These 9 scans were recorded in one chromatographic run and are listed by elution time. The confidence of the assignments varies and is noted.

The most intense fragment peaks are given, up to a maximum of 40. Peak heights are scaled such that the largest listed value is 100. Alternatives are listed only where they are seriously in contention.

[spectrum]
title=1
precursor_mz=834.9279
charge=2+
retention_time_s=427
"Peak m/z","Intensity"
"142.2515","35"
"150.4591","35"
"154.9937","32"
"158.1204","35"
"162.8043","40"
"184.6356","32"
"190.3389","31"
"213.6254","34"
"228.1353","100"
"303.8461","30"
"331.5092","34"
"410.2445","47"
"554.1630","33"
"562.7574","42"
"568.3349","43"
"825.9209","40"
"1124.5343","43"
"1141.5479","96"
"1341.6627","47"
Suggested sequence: INVTVQNSEDKHQR at M+1
Probability: 75%
Could also be: another sequence or form, 25%
Fragment matches:
b2 228.1353
b4-H2O 410.2445
y9-NH3²⁺ 562.7574
y4 568.3349
p-NH3²⁺ 825.9209
y9 1141.5479
y11 1341.6627

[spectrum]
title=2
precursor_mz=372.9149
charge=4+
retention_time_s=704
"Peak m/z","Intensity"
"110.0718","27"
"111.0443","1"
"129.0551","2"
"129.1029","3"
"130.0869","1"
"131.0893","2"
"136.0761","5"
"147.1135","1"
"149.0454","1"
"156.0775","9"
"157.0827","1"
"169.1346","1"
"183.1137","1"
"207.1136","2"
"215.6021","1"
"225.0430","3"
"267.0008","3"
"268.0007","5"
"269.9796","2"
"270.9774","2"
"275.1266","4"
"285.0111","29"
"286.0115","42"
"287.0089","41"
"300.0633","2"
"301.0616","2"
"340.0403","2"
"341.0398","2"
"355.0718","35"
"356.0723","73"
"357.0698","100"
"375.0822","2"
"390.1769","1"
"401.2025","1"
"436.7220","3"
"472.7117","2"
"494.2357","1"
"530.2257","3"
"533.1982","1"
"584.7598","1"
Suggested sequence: unassigned

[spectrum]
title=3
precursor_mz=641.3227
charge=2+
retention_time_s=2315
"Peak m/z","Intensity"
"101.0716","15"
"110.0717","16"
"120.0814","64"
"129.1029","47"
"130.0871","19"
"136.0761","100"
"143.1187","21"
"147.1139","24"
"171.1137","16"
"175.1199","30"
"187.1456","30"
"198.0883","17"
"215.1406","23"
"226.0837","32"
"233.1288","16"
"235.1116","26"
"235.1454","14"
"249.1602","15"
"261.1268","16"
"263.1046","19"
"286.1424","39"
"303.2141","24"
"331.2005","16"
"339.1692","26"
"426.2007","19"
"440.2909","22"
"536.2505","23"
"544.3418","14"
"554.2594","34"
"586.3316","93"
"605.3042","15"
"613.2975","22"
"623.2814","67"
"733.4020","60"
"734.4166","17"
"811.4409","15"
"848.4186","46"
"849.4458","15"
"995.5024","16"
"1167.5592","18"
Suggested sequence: LGDFDFPADRK at M+1
Probability: 99%
Could also be: none
Modifications: none
Molecular formula: C58H85N15O18
Organism: Saccharomyces cerevisiae
Fragment matches:
imm(F) 120.0814
y1-H2O 129.1029
y1-NH3 130.0871
a2 143.1187
y1 147.1139
b2 171.1137
b3 286.1424
y2 303.2141
y5 586.3316
y6 733.4020
y7 848.4186
y8 995.5024
y10 1167.5592

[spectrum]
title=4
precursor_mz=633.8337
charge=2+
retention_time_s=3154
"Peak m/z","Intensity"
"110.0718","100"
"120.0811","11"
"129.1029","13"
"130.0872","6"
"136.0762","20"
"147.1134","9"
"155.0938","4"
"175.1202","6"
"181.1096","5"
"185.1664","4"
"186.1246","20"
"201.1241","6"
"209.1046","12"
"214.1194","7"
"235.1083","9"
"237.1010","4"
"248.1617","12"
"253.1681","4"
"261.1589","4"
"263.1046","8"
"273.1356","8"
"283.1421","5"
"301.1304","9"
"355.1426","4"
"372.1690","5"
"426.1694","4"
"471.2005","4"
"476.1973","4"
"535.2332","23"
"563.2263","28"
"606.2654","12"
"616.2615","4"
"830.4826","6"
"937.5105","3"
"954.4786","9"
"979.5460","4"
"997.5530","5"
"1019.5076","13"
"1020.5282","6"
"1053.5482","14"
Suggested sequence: NVVEIVVEDTK plus a sodium ion in place of a proton (+21.982 Da), site not determined
Probability: 40%
Could also be: another sequence or form, 60%
Fragment matches:
y1-H2O 129.1029
y1-NH3 130.0872
y1 147.1134
a2 186.1246
b2 214.1194
y2 248.1617
y8 954.4786
b9 1019.5076
y9 1053.5482

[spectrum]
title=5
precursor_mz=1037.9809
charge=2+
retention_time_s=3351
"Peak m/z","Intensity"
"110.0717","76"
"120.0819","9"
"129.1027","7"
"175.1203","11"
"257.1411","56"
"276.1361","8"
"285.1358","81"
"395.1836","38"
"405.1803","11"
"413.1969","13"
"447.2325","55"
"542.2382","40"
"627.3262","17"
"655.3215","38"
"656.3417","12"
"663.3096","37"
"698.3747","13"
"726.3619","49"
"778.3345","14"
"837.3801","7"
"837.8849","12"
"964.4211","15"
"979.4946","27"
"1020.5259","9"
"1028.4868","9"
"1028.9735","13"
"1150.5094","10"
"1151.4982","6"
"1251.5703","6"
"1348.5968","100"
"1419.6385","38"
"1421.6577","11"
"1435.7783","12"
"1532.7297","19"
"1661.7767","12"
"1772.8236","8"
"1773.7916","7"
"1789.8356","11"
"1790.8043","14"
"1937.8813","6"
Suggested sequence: HFQELAPTWWDTDGSQR at M+1
Probability: 99%
Could also be: none
Modifications: none
Molecular formula: C93H128N26O29
Organism: Saccharomyces cerevisiae
Fragment matches:
imm(H) 110.0717
imm(F) 120.0819
y1 175.1203
a2 257.1411
int(FQ) 276.1361
b2 285.1358
b3-H2O 395.1836
int(FQE) 405.1803
b3 413.1969
y4 447.2325
b4 542.2382
a5 627.3262
b5 655.3215
y6 663.3096
b6 726.3619
y7 778.3345
y8 964.4211
p-H2O²⁺ 1028.4868
p-NH3²⁺ 1028.9735
y9 1150.5094
y10 1251.5703
y11 1348.5968
y12 1419.6385
y13 1532.7297
y14 1661.7767
y15-NH3 1772.8236
y15 1789.8356

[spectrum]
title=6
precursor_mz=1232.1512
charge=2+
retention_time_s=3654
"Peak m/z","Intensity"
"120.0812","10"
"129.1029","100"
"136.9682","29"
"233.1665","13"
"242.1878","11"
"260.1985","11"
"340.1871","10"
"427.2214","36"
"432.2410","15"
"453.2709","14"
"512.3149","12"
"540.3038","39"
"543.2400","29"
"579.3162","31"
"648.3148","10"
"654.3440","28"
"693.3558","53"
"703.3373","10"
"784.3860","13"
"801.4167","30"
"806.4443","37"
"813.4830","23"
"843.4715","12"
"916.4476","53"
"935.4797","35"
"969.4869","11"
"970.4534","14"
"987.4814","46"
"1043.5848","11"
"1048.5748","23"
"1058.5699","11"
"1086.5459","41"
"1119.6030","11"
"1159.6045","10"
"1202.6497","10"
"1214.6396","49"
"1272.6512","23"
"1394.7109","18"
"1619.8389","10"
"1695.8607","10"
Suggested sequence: FLKPDELTFVNDSPDGNTVIIK at M+1
Probability: 60%
Could also be: another sequence or form, 40%
Fragment matches:
imm(F) 120.0812
y1-H2O 129.1029
a2 233.1665
y2-H2O 242.1878
y2 260.1985
y15-H2O²⁺ 801.4167
b7 843.4715
y10 1043.5848
y12 1272.6512
y15 1619.8389

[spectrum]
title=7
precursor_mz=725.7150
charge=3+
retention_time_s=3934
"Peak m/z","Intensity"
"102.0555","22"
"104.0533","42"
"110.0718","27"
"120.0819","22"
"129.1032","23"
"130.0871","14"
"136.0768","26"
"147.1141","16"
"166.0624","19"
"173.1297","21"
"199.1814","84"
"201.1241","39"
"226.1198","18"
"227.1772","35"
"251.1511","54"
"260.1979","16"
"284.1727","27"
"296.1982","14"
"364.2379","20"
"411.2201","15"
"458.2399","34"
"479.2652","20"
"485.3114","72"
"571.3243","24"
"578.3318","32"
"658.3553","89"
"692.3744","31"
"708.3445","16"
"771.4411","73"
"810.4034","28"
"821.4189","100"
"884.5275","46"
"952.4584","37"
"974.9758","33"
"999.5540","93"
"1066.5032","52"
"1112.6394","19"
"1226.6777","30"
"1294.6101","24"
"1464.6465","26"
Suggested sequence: ILSLEPLNIETENSDPQLK and a sodium ion in place of a proton (+21.982 Da), position not fixed by the fragments
Probability: 40%
Could also be: another sequence or form, 60%
Fragment matches:
imm(E) 102.0555
y1-H2O 129.1032
y1-NH3 130.0871
y1 147.1141
a2 199.1814
b2 227.1772
y2 260.1979
b3-H2O 296.1982
y4 485.3114
y14²⁺ 810.4034
y17²⁺ 974.9758

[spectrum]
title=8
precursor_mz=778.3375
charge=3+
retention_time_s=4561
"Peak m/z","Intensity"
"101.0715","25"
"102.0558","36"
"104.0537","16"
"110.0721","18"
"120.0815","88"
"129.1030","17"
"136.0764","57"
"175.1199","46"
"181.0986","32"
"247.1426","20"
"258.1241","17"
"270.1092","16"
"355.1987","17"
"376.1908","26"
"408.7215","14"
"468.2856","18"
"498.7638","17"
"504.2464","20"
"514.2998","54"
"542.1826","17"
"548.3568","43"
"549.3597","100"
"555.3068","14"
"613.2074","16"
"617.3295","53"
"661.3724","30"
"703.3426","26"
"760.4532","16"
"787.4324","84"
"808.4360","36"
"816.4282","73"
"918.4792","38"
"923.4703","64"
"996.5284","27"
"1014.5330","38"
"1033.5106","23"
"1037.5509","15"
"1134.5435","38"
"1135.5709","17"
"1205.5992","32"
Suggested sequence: EGEEDAYDEEEIDFFPIER at M+1
Probability: 90%
Could also be: none
Modifications: none
Molecular formula: C102H142N22O41
Organism: Saccharomyces cerevisiae
Fragment matches:
a1 102.0558
imm(F) 120.0815
imm(Y) 136.0764
y1 175.1199
int(IDF) 376.1908
y4 514.2998
b5-H2O 542.1826
b6-H2O 613.2074
y5 661.3724
y11-H2O²⁺ 703.3426
y6 808.4360
y7 923.4703

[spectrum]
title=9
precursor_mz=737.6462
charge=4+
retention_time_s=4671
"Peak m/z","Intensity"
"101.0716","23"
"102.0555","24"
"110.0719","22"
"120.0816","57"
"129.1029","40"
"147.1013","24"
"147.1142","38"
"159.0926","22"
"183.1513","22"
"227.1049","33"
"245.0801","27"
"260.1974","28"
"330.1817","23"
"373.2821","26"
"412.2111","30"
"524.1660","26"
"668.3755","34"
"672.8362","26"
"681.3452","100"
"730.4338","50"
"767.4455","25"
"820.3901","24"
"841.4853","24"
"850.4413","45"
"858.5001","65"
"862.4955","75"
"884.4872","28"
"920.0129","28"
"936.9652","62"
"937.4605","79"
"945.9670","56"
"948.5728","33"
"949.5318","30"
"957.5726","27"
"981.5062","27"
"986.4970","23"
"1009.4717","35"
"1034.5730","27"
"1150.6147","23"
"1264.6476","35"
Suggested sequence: EDITHIEGNVDPVRDLSVVQDELILK at M+1
Probability: 90%
Could also be: none
Modifications: none
Molecular formula: C128H212N34O45
Organism: Saccharomyces cerevisiae
Fragment matches:
imm(Q) 101.0716
a1 102.0555
imm(H) 110.0719
y1-H2O 129.1029
y1 147.1142
b2 245.0801
y2 260.1974
y3 373.2821
int(PVRDLS) 668.3755
y6 730.4338
b7-H2O 820.3901
y7 858.5001
y15²⁺ 862.4955
y16²⁺ 920.0129
b17-H2O²⁺ 936.9652
b17-NH3²⁺ 937.4605
b17²⁺ 945.9670
y8 957.5726
b18-H2O²⁺ 986.4970
b9 1009.4717

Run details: Sample from Saccharomyces cerevisiae. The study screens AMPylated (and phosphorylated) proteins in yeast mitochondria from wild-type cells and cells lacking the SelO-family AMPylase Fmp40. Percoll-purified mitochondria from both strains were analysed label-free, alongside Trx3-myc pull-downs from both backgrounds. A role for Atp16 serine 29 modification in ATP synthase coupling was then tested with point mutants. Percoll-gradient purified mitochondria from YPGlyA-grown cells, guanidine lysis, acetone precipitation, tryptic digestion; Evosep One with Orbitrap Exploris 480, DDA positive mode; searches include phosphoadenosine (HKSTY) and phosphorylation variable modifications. Experimental condition: material: mitochondria; genotype: fmp40 deletion; method: Orbitrap Exploris 480, DDA positive mode. Digestion was done with trypsin. Peptide fragmentation: HCD.